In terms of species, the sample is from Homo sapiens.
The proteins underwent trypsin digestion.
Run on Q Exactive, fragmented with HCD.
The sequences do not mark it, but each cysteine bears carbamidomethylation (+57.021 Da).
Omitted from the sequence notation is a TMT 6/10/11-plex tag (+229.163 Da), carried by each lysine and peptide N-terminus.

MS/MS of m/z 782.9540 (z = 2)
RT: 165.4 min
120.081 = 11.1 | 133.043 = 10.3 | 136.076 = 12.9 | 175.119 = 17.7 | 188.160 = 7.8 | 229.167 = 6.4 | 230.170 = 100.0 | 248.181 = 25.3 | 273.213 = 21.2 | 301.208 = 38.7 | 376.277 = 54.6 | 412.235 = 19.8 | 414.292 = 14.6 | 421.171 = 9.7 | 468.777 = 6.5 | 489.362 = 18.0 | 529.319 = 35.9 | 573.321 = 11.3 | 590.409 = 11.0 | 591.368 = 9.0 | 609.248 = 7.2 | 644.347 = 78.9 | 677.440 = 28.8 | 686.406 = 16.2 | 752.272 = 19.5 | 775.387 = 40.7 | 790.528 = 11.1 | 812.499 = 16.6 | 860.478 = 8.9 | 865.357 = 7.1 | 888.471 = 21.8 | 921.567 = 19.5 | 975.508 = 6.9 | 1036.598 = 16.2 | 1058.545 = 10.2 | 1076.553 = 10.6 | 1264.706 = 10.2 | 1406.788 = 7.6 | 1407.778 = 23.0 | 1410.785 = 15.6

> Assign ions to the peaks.
y1+ +K 376.277
y2+ +L 489.362
y3+ +T 590.409
y4+ +S 677.440
y5+ +I 790.528
y6+ +M 921.567
y7+ +D 1036.598
y9+ +LD 1264.706
b1+ +A 301.208
b2+ +L 414.292
b3+ +D 529.319
b4+ +D 644.347
b5+ +M 775.387
b6+ +I 888.471
b7+ +S 975.508
b8+ +T 1076.553
b8-H2O+ 1058.545
a1+ 273.213
a6+ 860.478
intact tag 230.170

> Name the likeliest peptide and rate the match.
ALDDMISTLK - 99%

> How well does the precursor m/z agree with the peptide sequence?
Theory gives m/z 782.9547; the error is then -0.8 ppm.

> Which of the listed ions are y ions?
y1, y2, y3, y4, y5, y6, y7 and y9.

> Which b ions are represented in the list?
b1, b2, b3, b4, b5, b6, b7 and b8.